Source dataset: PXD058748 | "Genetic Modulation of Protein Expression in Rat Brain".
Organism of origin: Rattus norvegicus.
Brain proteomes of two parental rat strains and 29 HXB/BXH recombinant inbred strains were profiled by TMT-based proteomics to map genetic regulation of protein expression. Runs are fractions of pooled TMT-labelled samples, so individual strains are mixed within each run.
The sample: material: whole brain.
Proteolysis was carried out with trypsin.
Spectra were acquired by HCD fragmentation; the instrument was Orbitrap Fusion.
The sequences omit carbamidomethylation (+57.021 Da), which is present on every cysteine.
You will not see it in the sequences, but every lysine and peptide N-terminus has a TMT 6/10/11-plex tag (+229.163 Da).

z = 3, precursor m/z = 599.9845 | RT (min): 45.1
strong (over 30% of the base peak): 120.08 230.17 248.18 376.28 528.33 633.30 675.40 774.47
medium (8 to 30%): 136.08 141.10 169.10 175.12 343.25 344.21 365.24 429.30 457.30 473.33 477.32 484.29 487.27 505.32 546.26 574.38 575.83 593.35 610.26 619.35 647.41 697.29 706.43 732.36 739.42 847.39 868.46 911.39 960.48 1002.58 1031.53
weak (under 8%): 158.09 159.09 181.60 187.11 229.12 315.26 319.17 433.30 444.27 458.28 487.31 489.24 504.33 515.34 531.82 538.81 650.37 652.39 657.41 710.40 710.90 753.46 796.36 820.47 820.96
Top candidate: NIAFVIDVSGSM[+15.9949]SGR
Match confidence: 0.99
PTMs: oxidation on M12
Formula: C74[13C]4H129N20[15N]O25S
Calculated monoisotopic mass: 1796.9294 Da
Cleavages seen: 11 of 14
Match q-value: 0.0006
Order not shown by the fragments: G10-M12, S13-G14
Annotated peaks:
mz,ion
120.08,imm F
158.09,y1-NH3
175.12,y1
230.17,whole tag
319.17,y3
344.21,b1
429.30,a2
457.30,b2
489.24,y5-CH4SO
528.33,b3
546.26,y6-CH4SO
610.26,y6
633.30,y7-CH4SO
647.41,a4
675.40,b4
697.29,y7
732.36,y8-CH4SO
774.47,b5
796.36,y8
847.39,y9-CH4SO
911.39,y9
960.48,y10-CH4SO
1002.58,b7